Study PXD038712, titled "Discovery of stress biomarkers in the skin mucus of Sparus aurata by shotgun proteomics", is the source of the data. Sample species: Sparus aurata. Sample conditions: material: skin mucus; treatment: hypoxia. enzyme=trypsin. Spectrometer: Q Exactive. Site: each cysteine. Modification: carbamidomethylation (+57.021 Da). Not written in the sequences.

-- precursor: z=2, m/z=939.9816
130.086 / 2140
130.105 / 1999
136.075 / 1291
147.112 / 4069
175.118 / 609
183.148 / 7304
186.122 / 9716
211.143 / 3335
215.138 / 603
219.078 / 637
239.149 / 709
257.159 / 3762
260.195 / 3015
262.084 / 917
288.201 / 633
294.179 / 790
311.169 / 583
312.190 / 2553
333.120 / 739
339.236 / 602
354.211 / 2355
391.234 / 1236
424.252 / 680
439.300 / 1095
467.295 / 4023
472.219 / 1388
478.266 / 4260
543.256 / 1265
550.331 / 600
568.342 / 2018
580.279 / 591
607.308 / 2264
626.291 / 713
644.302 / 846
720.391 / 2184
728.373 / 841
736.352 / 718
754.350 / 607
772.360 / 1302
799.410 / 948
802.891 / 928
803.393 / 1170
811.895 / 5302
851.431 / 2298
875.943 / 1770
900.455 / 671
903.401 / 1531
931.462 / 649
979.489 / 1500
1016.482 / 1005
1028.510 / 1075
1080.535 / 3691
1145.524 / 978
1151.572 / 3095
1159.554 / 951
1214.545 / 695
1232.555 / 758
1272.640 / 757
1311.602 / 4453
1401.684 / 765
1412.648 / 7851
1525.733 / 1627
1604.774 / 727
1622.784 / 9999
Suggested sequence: AGKPITCATQMLESMIK
How sure: 0.99
Modifications: only the fixed ones; Chemical formula: C79H139N21O25S3; Monoisotopic mass: 1877.9413 Da; Bond coverage: 15 of 16; Protein match: Pyruvate kinase (PKM, A0A671VPU6); Protein's organism: Sparus aurata
Annotation:
y1-NH3	130.09
y1	147.11
internal PI-CO	183.15
internal GK	186.12
internal PI	211.14
internal IT	215.14
internal SM	219.08
b3-H2O	239.15
b3	257.16
y2	260.20
internal TC	262.08
internal PIT-H2O	294.18
internal PIT	312.19
internal TCA	333.12
internal KPI	339.24
b4	354.21
y3	391.23
a5	439.30
b5	467.30
internal PITC	472.22
y4	478.27
internal PITCA	543.26
b6-H2O	550.33
b6	568.34
b11++	580.28
y5	607.31
internal PITCAT	644.30
y6	720.39
b7	728.37
b14-NH3++	736.35
b8	799.41
y14-H2O++	802.89
y14-H2O++ 13C	803.39
y14++	811.90
y7	851.43
y15++	875.94
b9	900.46
prec-NH3++	931.46
y8	979.49
b10	1028.51
y9	1080.54
y10	1151.57
b11	1159.55
b12	1272.64
y11	1311.60
b13	1401.68
y12	1412.65
y13	1525.73
y14-H2O	1604.77
y14	1622.78